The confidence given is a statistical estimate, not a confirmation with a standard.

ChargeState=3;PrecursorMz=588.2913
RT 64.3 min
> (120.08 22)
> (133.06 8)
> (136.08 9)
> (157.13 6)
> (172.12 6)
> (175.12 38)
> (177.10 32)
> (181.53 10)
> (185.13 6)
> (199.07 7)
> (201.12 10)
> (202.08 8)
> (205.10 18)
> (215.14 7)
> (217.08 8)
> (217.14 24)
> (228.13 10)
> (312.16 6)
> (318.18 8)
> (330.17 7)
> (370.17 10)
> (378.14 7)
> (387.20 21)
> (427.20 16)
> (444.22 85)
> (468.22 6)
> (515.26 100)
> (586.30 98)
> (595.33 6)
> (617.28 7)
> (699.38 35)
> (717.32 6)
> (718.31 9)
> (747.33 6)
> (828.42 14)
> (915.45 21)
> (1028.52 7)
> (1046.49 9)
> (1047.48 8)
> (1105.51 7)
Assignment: GFLNSSELSELAAGPDR
Chance of being right: 99%
Also possible: none close
Modified residues: none | Chemical formula: C75H119N21O28 | Precursor mass error: -0.7 ppm | Matched intensity: 83% | Bonds covered: 10 of 16 | Protein match: Elongation factor Ts, mitochondrial (Tsfm, Q9CZR8) | Position in protein: 161-177 | Organism: Mus musculus | Precursor neutral mass: 1761.852 Da | Order not shown by the fragments: G1-F2, N4-L8, P15-D16
Assigned peaks:
120.08	Imm-F
157.13	internal LA-28
175.12	y1
177.10	a2
185.13	internal LA
199.07	internal SE-18
201.12	internal LS
202.08	internal NS
205.10	b2
217.08	internal SE
228.13	internal LN
312.16	internal SEL-18
318.18	b3
330.17	internal SEL
370.17	y3-17
387.20	y3
427.20	y4-17
444.22	y4
515.26	y5
586.30	y6
699.38	y7
717.32	b7-18
718.31	b7-17
828.42	y8
915.45	y9

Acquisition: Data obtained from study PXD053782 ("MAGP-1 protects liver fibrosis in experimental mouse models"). Sampled organism(s): Mus musculus. Sample details: material: liver extracellular matrix scaffold; genotype: wild type (Mfap2+/+ littermate); treatment: carbon tetrachloride (CCl4) injection; time: 8 weeks of CCl4; extract: decellularized insoluble matrix, in-solution digest. Protease: trypsin. Data were collected with HCD fragmentation on LTQ Orbitrap Elite.